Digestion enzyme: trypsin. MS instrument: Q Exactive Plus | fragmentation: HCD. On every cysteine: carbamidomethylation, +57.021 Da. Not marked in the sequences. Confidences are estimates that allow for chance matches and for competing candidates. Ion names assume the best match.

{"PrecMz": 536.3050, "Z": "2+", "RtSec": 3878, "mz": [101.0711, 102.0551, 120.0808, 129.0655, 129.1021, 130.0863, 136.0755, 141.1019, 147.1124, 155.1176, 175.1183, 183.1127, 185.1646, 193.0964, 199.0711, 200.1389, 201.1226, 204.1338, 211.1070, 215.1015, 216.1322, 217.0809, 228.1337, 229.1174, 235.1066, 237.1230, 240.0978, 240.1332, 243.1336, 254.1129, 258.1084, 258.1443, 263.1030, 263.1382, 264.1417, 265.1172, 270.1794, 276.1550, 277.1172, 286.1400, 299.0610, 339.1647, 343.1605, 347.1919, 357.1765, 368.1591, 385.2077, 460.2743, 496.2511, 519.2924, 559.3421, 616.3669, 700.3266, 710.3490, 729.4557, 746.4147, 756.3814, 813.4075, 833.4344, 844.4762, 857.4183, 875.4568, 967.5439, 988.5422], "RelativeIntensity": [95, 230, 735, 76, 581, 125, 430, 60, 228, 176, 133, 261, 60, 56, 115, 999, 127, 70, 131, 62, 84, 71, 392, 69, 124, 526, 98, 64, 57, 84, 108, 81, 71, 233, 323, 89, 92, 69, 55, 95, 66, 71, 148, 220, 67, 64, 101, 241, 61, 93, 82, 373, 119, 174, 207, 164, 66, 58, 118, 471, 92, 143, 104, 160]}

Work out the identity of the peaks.
  147.1124 y1+ +K
  276.1550 y2+ +E
  347.1919 y3+ +A
  460.2743 y4+ +L
  559.3421 y5+ +V
  616.3669 y6+ +G
  729.4557 y7+ +I
  844.4762 y8+ +D
  228.1337 b2+ +NL
  343.1605 b3+ +D
  129.1021 y1-H2O+
  130.0863 y1-NH3+
  258.1443 y2-H2O+
  211.1070 b2-NH3+
  200.1389 a2+
  270.1794 int. IGV
  286.1400 int. DIG
  385.2077 int. DIGV
  102.0551 immonium E

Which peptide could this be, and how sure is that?
NLDIGVLAEK
Confidence: 99%
Alternative assignments: none found

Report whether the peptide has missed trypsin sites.
No site was missed.